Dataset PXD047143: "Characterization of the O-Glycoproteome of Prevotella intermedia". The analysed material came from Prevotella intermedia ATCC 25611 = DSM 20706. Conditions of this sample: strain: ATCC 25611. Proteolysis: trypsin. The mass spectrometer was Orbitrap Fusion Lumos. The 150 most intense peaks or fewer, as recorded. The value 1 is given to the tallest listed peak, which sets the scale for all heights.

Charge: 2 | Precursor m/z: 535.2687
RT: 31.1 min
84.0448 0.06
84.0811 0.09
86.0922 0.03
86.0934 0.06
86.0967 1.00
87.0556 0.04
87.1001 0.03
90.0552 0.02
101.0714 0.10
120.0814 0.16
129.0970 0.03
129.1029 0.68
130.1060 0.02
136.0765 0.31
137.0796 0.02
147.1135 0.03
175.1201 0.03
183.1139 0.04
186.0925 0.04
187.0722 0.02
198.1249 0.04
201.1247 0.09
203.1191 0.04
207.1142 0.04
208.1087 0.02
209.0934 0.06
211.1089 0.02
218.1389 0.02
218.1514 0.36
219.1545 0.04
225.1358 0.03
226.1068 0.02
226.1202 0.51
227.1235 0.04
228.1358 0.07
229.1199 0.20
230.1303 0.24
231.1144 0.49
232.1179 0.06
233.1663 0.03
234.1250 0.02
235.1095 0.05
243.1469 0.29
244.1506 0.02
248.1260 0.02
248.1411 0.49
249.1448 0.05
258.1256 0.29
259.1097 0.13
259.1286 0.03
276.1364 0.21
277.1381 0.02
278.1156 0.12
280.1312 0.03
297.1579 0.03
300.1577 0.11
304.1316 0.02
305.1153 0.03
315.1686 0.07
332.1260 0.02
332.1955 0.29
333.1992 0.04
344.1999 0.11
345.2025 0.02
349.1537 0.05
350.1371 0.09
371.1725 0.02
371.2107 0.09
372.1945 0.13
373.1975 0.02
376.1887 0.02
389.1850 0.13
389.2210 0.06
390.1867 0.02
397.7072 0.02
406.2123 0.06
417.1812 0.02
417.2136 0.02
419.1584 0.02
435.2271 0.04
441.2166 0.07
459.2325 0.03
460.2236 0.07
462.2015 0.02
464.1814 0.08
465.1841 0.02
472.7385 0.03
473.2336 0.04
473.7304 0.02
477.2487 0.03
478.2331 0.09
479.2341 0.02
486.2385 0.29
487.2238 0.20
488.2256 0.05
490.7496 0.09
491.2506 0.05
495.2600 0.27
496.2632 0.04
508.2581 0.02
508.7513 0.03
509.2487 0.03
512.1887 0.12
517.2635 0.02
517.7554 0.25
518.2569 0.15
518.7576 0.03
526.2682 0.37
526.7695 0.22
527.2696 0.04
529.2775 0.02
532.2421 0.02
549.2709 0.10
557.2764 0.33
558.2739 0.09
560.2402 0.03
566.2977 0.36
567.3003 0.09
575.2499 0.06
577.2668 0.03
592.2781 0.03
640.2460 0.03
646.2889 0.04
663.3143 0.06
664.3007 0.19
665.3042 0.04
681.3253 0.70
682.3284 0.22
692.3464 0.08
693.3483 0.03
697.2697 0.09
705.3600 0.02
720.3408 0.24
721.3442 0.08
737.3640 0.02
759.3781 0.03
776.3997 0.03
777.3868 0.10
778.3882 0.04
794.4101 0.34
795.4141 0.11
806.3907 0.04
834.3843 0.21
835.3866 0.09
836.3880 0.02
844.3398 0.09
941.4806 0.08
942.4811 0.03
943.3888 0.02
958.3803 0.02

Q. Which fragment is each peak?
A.
86.0967 L/I immonium
681.3253 y6
248.1411 a2
526.2682 prec-H2O++
566.2977 y5
218.1514 y2
794.4101 y7
557.2764 b5-H2O
136.0765 Y immonium
332.1955 y3
486.2385 b4-H2O
258.1256 b2-H2O
243.1469 NK internal
495.2600 y4
720.3408 b6-H2O
526.7695 prec-H2O++ 13C
682.3284 y6 13C
276.1364 b2
834.3843 b7-H2O
229.1199 ID internal
487.2238 b4-NH3
664.3007 y6-NH3
120.0814 F immonium
259.1097 b2-NH3
372.1945 b3-NH3
278.1156 YN internal
300.1577 IDA internal
795.4141 y7 13C
777.3868 y7-NH3
101.0714 a1
549.2709 y5-NH3
567.3003 y5 13C
201.1247 y2-NH3
350.1371 DAY internal
84.0811 K-NH3 immonium
490.7496 b8++
835.3866 b7-H2O 13C
371.2107 b3-H2O
478.2331 y4-NH3
941.4806 y8
721.3442 b6-H2O 13C
464.1814 DAYN internal
315.1686 y3-NH3
84.0448 Q-NH3 immonium
663.3143 y6-H2O
389.2210 b3
406.2123 YNK internal
488.2256 b4-NH3 13C
249.1448 a2 13C
491.2506 b8++ 13C
235.1095 AY internal
349.1537 AYN internal
207.1142 AY-CO internal
665.3042 y6-NH3 13C
496.2632 y4 13C
527.2696 prec-H2O++ 13C2
219.1545 y2 13C
333.1992 y3 13C
778.3882 y7-NH3 13C
87.0556 N immonium
87.1001 L/I immonium 13C
259.1286 b2-H2O 13C
942.4811 y8 13C
776.3997 y7-H2O
477.2487 y4-H2O
187.0722 DA internal
277.1381 b2 13C
244.1506 NK internal 13C
90.0552 y1
137.0796 Y immonium 13C
373.1975 b3-NH3 13C
397.7072 y7++
479.2341 y4-NH3 13C
836.3880 b7-H2O 13C2
465.1841 DAYN internal 13C
376.1887 FID internal

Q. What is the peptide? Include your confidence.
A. QFIDAYNKA - 0.99

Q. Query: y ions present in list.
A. y1, y2, y3, y4, y5, y6, y7 and y8.

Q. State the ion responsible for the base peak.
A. Peak m/z 86.0967 -> L/I immonium: the immonium ion of leucine or isoleucine.

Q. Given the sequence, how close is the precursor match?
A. Compared with the calculated m/z (535.2693), the error amounts to -1.1 ppm.